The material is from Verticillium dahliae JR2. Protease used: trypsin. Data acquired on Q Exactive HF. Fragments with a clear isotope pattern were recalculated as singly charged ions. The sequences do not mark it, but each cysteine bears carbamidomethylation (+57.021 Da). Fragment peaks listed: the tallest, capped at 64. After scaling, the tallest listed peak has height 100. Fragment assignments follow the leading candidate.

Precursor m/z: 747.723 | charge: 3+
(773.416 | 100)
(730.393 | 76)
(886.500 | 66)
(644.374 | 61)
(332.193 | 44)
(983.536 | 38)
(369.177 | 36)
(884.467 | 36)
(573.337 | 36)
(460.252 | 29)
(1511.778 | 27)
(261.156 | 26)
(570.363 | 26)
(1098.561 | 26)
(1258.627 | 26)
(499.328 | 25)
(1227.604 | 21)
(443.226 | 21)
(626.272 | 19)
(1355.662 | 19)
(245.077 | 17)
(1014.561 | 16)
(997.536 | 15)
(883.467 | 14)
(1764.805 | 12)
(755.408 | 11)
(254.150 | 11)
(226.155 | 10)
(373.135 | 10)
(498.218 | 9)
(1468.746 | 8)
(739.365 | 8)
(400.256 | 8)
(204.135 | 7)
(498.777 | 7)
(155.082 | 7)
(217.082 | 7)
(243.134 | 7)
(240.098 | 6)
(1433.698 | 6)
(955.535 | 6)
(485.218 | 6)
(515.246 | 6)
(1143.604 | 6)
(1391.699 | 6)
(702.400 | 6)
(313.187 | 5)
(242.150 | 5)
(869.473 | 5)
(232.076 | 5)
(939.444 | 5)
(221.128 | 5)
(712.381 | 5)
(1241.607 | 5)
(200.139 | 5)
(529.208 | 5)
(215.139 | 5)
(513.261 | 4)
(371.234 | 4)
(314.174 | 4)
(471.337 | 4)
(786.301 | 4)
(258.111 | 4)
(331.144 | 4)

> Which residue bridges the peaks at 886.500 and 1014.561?
The two peaks differ by 128.061; this matches glutamine (Q), residue mass 128.059.

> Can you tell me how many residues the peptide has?
It contains 22 residues.

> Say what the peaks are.
773.416 y8, 730.393 b7, 886.500 y9, 644.374 y7, 332.193 y4, 983.536 b10, 369.177 PGVD internal, 884.467 b9, 573.337 y6, 460.252 y5, 1511.778 y15, 261.156 y3, 570.363 b6, 1098.561 b11, 1258.627 y12, 499.328 b5, 1227.604 b12, 443.226 y5-NH3, 1355.662 b13, 245.077 DE internal, 1014.561 y10, 997.536 y10-NH3, 755.408 y8-H2O, 254.150 PGV internal, 373.135 DEQ internal, 498.218 PGVDE internal, 1468.746 b14, 400.256 b4, 204.135 y2, 498.777 y10-H2O++, 155.082 PG internal, 217.082 DE-CO internal, 243.134 LE internal, 240.098 EQ-H2O internal, 955.535 a10, 1143.604 y11, 702.400 a7, 313.187 ALQ internal, 242.150 QL internal, 869.473 y9-NH3, 232.076 AC internal, 712.381 b7-H2O, 1241.607 y12-NH3, 200.139 b2, 215.139 LE-CO internal, 314.174 y7-NH3++, 258.111 EQ internal, 331.144 VAC internal

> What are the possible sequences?
1. KASLVACPGVDEQLEALQAGGK (99%)

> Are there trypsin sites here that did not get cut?
1 left uncut: after K1.

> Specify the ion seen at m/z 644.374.
The signal at m/z 644.374 corresponds to y7, namely the last 7 residues (ALQAGGK), charge 1+.